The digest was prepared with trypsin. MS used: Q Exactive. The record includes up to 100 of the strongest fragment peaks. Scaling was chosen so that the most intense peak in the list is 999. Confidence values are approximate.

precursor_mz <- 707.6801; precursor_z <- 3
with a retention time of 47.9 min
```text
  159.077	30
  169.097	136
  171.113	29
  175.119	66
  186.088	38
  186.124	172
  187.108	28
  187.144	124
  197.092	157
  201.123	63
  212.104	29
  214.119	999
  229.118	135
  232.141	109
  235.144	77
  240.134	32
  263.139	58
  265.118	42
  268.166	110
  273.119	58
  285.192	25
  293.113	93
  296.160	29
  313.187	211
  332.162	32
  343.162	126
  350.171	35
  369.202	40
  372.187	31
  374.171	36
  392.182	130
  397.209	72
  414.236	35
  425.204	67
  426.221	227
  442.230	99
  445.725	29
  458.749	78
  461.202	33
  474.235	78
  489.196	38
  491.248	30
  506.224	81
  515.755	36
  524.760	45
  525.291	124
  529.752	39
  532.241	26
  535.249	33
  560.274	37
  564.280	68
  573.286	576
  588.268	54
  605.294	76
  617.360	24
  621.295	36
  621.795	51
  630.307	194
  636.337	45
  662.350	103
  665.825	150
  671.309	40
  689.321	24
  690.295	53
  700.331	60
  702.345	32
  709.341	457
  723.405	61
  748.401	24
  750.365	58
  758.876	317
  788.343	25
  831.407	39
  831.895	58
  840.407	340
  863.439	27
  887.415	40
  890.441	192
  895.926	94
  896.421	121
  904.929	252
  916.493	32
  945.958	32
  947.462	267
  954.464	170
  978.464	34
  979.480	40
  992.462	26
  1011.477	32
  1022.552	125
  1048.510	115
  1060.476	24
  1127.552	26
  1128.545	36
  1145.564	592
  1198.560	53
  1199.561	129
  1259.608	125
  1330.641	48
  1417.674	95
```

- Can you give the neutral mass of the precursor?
  Neutral mass: 2120.018 Da; formula: (m/z − 1.00728) × 3.

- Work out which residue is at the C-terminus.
  Arginine, symbol R.

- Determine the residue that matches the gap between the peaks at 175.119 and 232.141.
  It works out to 57.022, which fits glycine (G) (residue mass 57.021).

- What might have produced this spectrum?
  VNVEYVSANPTGPMHVGHGR - 99%

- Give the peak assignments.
  159.077 int. SA; 169.097 int. VS-H2O; 175.119 y1; 186.088 int. AN; 186.124 a2; 187.108 int. VS; 197.092 b2-NH3; 201.123 int. VE-CO; 212.104 int. NP; 214.119 b2; 229.118 int. VE; 232.141 y2; 235.144 int. YV-CO; 263.139 int. YV; 265.118 int. EY-CO; 273.119 int. SAN; 285.192 a3; 293.113 int. EY; 296.160 b3-NH3; 313.187 b3; 332.162 int. YVS-H2O; 343.162 int. NVE; 350.171 int. YVS; 369.202 y3; 372.187 int. VSAN; 374.171 int. VEY-H2O; 392.182 int. VEY; 414.236 a4; 425.204 b4-NH3; 426.221 y4; 442.230 b4; 445.725 y8^2; 474.235 y9^2; 491.248 int. VEYV; 506.224 int. NVEY; 515.755 y10-H2O^2; 524.760 y10^2; 525.291 y5; 564.280 y11-H2O^2; 573.286 y11^2; 588.268 b5-NH3; 605.294 b5; 621.795 y12-NH3^2; 630.307 y12^2; 662.350 y6; 665.825 y13^2; 700.331 y14-H2O^2; 709.341 y14^2; 750.365 y15-NH3^2; 758.876 y15^2; 831.407 y16-H2O^2; 831.895 y16-NH3^2; 840.407 y16^2; 890.441 y8; 895.926 y17-H2O^2; 896.421 y17-NH3^2; 904.929 y17^2; 945.958 y18-NH3^2; 947.462 y9; 954.464 y18^2; 1011.477 y19^2; 1048.510 y10; 1127.552 y11-H2O; 1128.545 y11-NH3; 1145.564 y11; 1259.608 y12; 1330.641 y13; 1417.674 y14

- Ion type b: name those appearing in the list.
  b2, b3, b4 and b5.

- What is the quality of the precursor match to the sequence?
  Expected m/z 707.6813; deviation -1.7 ppm.